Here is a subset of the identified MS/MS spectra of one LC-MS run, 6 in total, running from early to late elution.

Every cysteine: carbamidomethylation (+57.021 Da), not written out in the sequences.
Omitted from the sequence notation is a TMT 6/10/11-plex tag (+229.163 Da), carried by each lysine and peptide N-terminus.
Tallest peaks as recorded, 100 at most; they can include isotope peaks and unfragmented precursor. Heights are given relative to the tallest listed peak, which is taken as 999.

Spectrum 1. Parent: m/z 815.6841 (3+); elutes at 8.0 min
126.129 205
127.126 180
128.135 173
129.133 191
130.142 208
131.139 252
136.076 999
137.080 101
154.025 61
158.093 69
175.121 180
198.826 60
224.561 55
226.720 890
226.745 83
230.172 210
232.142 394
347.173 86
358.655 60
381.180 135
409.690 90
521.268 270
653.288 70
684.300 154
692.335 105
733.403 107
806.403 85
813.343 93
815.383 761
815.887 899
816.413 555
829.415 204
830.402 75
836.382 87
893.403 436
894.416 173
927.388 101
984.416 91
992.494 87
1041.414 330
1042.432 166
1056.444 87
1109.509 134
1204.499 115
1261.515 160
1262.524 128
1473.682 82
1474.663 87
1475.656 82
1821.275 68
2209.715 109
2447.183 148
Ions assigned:
y1+ +R: 175.121
y2+ +G: 232.142
y3+ +D: 347.173
y6+ +SSY: 684.300
y7+ +E: 813.343
y8+ +N: 927.388
y9+ +G: 984.416
y11+ +YG: 1204.499
y12+ +G: 1261.515
b3+ +SM(ox)G: 521.268
b6+ +GGG: 692.335
b8+ +SG: 836.382
b9+ +G: 893.403
y1-NH3+: 158.093
b9-CH4SO+: 829.415
Y immonium: 136.076
whole tag: 230.172
reporter: 126.129
reporter: 127.126
reporter: 128.135
reporter: 129.133
reporter: 130.142
reporter: 131.139
Y immonium M+1: 137.080
b9+ M+1: 894.416
y12+ M+1: 1262.524
Top candidate: SM(ox)GGGGSGGYQGYGGNESSYDGR
How sure: near certain
Chemical formula: C96[13C]4H146N29[15N]O40S; Calculated mass: 2444.0138 Da; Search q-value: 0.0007; Residues whose order the peaks leave open: S1-G3, S7-G8, Y10-Q11, Y13-G14, S18-Y20

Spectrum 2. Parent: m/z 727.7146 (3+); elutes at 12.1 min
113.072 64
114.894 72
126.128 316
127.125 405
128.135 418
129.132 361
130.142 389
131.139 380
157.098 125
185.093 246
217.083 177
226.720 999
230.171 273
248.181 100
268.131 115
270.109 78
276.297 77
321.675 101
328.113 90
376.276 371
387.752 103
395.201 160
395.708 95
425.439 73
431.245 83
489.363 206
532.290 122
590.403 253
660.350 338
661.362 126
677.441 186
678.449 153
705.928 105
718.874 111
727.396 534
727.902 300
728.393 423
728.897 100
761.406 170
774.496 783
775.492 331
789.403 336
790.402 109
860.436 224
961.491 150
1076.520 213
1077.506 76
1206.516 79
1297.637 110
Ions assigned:
y1+ +K: 376.276
y2+ +L: 489.363
y3+ +T: 590.403
y4+ +S: 677.441
y5+ +P: 774.496
y5++: 387.752
y10++: 661.362
y12++ +EA: 761.406
b2+ +SN: 431.245
b3+ +T: 532.290
b4+ +Q: 660.350
b5+ +E: 789.403
b6+ +A: 860.436
b7+ +T: 961.491
b8+ +D: 1076.520
int. PS-CO: 157.098
int. PS: 185.093
int. TD: 217.083
whole tag: 230.171
reporter: 126.128
reporter: 127.125
reporter: 128.135
reporter: 129.132
reporter: 130.142
reporter: 131.139
y4+ M+1: 678.449
y5+ M+1: 775.492
b5+ M+1: 790.402
b8+ M+1: 1077.506
Top candidate: SNTQEATDETTPSTLK
How sure: very likely
Chemical formula: C85[13C]8H155N21[15N]2O36; Calculated mass: 2180.1214 Da; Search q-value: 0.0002; Residues whose order the peaks leave open: S1-N2, E9-T11

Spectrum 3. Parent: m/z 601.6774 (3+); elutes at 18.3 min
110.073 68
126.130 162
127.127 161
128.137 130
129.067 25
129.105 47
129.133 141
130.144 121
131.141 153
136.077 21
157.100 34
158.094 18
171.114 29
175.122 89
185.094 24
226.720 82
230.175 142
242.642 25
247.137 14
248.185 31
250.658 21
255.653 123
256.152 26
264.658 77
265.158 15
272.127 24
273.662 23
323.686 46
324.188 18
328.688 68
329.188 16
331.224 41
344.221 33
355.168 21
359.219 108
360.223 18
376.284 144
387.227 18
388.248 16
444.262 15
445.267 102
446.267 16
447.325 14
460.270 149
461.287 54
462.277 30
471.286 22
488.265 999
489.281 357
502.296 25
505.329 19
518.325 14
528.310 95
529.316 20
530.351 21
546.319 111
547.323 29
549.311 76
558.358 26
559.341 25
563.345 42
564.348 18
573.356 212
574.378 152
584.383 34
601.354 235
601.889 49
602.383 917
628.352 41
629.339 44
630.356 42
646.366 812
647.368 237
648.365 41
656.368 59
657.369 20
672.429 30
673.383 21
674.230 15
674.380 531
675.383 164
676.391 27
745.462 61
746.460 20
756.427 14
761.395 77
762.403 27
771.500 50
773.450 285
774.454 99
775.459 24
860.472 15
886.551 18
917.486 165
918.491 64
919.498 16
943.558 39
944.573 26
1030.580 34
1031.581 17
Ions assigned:
y1+ +R: 175.122
y4+ +STV: 462.277
y5+ +S: 549.311
y6+ +P: 646.366
y6++: 323.686
y7+ +D: 761.395
y8+ +V: 860.472
y9+ +G: 917.486
y10+ +I: 1030.580
b1+ +N: 344.221
b2+ +T: 445.267
b3+ +T: 546.319
b4+ +Q: 674.380
b5+ +V: 773.450
b7+ +IG: 943.558
y1-NH3+: 158.094
y4-H2O+: 444.262
y6-H2O+: 628.352
b3-H2O+: 528.310
b4-H2O+: 656.368
b5-NH3+: 756.427
a3+: 518.325
a5+: 745.462
int. GV-CO: 129.105
int. GV: 157.100
int. IG: 171.114
int. PS: 185.094
int. GVD: 272.127
int. TQV: 329.188
whole tag: 230.175
reporter: 126.130
reporter: 127.127
reporter: 128.137
reporter: 129.133
reporter: 130.144
reporter: 131.141
y6++ M+1: 324.188
b2+ M+1: 446.267
b3-H2O+ M+1: 529.316
b3+ M+1: 547.323
y6+ M+1: 647.368
y6+ M+2: 648.365
b4-H2O+ M+1: 657.369
b4+ M+1: 675.383
b4+ M+2: 676.391
a5+ M+1: 746.460
y7+ M+1: 762.403
b5+ M+1: 774.454
b5+ M+2: 775.459
y9+ M+1: 918.491
y9+ M+2: 919.498
b7+ M+1: 944.573
y10+ M+1: 1031.581
Top candidate: NTTQVIGVDPSSTVR
How sure: near certain
Chemical formula: C73[13C]4H132N21[15N]O27; Calculated mass: 1801.9737 Da; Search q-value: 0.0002; Residues whose order the peaks leave open: S12-V14

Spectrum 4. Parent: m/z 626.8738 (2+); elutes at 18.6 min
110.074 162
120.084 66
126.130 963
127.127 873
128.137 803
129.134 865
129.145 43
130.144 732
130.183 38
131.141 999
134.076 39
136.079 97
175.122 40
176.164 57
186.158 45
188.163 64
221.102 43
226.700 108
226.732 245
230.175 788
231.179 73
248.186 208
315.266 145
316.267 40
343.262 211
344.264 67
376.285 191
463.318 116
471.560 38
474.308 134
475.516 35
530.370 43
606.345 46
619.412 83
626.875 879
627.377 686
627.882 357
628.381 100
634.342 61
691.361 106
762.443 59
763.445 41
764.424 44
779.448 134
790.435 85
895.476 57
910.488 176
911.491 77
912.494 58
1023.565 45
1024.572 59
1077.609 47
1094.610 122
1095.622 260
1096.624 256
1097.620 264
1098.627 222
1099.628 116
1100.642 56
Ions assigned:
y1+ +K: 376.285
y2+ +S: 463.318
y4+ +GV: 619.412
y5+ +C: 779.448
y6+ +M: 910.488
b1+ +L: 343.262
b2+ +M: 474.308
b3+ +C: 634.342
b4+ +G: 691.361
b5+ +V: 790.435
a1+: 315.266
a3+: 606.345
a5+: 762.443
precursor++: 626.875
whole tag: 230.175
reporter: 126.130
reporter: 127.127
reporter: 128.137
reporter: 129.134
reporter: 129.145
reporter: 130.144
reporter: 131.141
whole tag M+1: 231.179
a1+ M+1: 316.267
b1+ M+1: 344.264
precursor++ M+1: 627.377
precursor++ M+2: 627.882
precursor++ M+3: 628.381
a5+ M+1: 763.445
y6+ M+1: 911.491
y6+ M+2: 912.494
Top candidate: LMCGVSK
How sure: near certain
Chemical formula: C48[13C]8H99N11[15N]2O14S2; Calculated mass: 1251.7085 Da; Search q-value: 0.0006; Residues whose order the peaks leave open: none

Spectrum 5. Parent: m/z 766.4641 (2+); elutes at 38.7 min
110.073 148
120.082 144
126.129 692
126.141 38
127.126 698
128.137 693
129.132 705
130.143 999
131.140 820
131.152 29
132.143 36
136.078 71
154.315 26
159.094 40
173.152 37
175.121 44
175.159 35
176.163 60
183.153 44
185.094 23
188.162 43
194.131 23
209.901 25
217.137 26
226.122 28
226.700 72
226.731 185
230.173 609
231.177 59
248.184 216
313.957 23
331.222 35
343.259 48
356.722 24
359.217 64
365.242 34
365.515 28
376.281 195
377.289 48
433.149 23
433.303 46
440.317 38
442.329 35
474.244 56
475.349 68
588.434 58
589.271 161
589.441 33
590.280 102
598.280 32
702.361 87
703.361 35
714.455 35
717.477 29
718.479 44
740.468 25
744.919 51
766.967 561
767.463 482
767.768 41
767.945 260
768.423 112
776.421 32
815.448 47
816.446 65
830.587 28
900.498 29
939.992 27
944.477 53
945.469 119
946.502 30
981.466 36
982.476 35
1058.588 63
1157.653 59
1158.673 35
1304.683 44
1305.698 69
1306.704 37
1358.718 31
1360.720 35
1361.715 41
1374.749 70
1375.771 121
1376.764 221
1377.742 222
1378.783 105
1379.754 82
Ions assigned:
y1+ +K: 376.281
y2+ +V: 475.349
y3+ +L: 588.434
y4+ +E: 717.477
b1+ +E: 359.217
b2+ +D: 474.244
b3+ +D: 589.271
b4+ +I: 702.361
b5+ +L: 815.448
b6+ +E: 944.477
a1+: 331.222
whole tag: 230.173
reporter: 126.129
reporter: 127.126
reporter: 128.137
reporter: 129.132
reporter: 130.143
reporter: 131.140
reporter: 131.152
reporter M+1: 132.143
whole tag M+1: 231.177
y1+ M+1: 377.289
y3+ M+1: 589.441
b3+ M+1: 590.280
b4+ M+1: 703.361
Top candidate: EDDILELVK
How sure: near certain
Chemical formula: C63[13C]8H120N12[15N]2O22; Calculated mass: 1530.8911 Da; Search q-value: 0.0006; Residues whose order the peaks leave open: none

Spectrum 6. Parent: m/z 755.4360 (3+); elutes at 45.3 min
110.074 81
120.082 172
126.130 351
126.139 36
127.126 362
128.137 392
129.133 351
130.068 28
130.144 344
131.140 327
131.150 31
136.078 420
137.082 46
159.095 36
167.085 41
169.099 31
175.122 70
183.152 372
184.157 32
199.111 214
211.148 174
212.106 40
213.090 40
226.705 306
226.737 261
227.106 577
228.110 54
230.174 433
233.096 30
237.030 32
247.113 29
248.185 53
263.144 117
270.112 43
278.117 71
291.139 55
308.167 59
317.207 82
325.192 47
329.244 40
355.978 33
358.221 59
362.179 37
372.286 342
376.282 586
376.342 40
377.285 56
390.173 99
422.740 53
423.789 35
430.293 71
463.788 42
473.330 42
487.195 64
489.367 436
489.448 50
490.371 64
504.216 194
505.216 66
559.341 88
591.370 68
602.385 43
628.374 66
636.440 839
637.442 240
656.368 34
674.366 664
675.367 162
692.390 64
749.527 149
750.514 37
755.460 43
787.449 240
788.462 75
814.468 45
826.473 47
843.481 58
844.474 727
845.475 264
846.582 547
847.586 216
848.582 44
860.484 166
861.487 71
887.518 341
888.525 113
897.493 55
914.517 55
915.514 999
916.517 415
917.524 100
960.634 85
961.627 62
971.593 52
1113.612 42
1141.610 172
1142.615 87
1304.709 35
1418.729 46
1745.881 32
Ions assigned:
y1+ +K: 376.282
y2+ +L: 489.367
y3+ +F: 636.440
y4+ +I: 749.527
y5+ +P: 846.582
y5++: 423.789
y6+ +N: 960.634
b1+ +S: 317.207
b2+ +L: 430.293
b3+ +E: 559.341
b4+ +D: 674.366
b5+ +L: 787.449
b6+ +G: 844.474
b7+ +A: 915.514
b9+ +PE: 1141.610
b11+ +YN: 1418.729
b4-H2O+: 656.368
b6-H2O+: 826.473
b7-H2O+: 897.493
a7+: 887.518
a9+: 1113.612
int. AP: 169.099
int. PI-CO: 183.152
int. PE-CO: 199.111
int. PI: 211.148
int. NP: 212.106
int. PE: 227.106
int. YN: 278.117
int. NPI: 325.192
int. PIF: 358.221
int. PEY: 390.173
int. PEYN: 504.216
F immonium: 120.082
Y immonium: 136.078
whole tag: 230.174
reporter: 126.130
reporter: 127.126
reporter: 128.137
reporter: 129.133
reporter: 130.144
reporter: 131.140
reporter: 131.150
Y immonium M+1: 137.082
int. PI-CO M+1: 184.157
int. PE M+1: 228.110
y1+ M+1: 377.285
y2+ M+1: 490.371
int. PEYN M+1: 505.216
y3+ M+1: 637.442
b4+ M+1: 675.367
b5+ M+1: 788.462
b6+ M+1: 845.475
y5+ M+1: 847.586
y5+ M+2: 848.582
a7+ M+1: 888.525
b7+ M+1: 916.517
b7+ M+2: 917.524
y6+ M+1: 961.627
b9+ M+1: 1142.615
Top candidate: SLEDLGAPEYNPIFLK
How sure: near certain
Chemical formula: C100[13C]8H168N20[15N]2O30; Calculated mass: 2263.2506 Da; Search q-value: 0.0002; Residues whose order the peaks leave open: P8-E9

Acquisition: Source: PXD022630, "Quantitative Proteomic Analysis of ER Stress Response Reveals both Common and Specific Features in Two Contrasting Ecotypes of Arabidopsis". Sample origin: Arabidopsis thaliana. The proteins were cleaved with trypsin. Instrument and fragmentation method: Q Exactive, HCD.